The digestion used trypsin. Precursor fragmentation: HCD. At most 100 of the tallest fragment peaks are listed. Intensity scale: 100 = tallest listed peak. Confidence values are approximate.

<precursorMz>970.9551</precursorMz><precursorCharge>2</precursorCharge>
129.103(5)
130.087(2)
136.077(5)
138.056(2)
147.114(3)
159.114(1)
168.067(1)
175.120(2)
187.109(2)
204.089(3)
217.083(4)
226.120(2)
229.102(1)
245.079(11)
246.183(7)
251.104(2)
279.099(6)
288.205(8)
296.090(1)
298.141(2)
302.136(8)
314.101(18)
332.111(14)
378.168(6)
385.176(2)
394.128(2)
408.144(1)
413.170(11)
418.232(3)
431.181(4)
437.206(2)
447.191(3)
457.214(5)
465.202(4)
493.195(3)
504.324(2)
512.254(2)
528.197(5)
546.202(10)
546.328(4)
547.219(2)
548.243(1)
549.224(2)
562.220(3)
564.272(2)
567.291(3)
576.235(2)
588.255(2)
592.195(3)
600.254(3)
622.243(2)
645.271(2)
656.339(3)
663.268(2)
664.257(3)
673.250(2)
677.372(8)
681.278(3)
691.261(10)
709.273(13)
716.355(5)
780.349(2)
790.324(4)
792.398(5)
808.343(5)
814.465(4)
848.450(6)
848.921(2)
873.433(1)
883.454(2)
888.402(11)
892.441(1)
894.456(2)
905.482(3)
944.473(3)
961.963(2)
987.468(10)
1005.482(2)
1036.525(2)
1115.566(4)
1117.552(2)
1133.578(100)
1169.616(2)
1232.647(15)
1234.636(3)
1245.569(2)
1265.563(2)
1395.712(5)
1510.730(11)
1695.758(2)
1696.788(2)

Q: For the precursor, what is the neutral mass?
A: Neutral mass: 1939.896 Da; formula: (m/z − 1.00728) × 2.

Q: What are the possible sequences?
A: DESVDYVPMLDMKGDVK, probability 99%

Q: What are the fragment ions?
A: y1-H2O at 129.103; y1-NH3 at 130.087; imm. Y at 136.077; y1 at 147.114; SV-CO internal at 159.114; SV internal at 187.109; a2 at 217.083; PM internal at 229.102; b2 at 245.079; y2 at 246.183; DY-CO internal at 251.104; DY internal at 279.099; SVD internal at 302.136; b3-H2O at 314.101; b3 at 332.111; VDY internal at 378.168; b4-H2O at 413.170; y4 at 418.232; b4 at 431.181; PMLD internal at 457.214; SVDY internal at 465.202; b5-H2O at 528.197; y5 at 546.328; y10 2+ at 567.291; PMLDM internal at 588.255; y6 at 677.372; a6 at 681.278; b6-H2O at 691.261; b6 at 709.273; PMLDMK internal at 716.355; a7 at 780.349; b7-H2O at 790.324; y7 at 792.398; b7 at 808.343; y15 2+ at 848.921; y8 at 905.482; prec-H2O 2+ at 961.963; y9 at 1036.525; y10-H2O at 1115.566; y10 at 1133.578; y11 at 1232.647; y12 at 1395.712; y13 at 1510.730

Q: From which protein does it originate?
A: Platelet-derived growth factor receptor beta (PDGFRB, P09619), residues 746 to 762.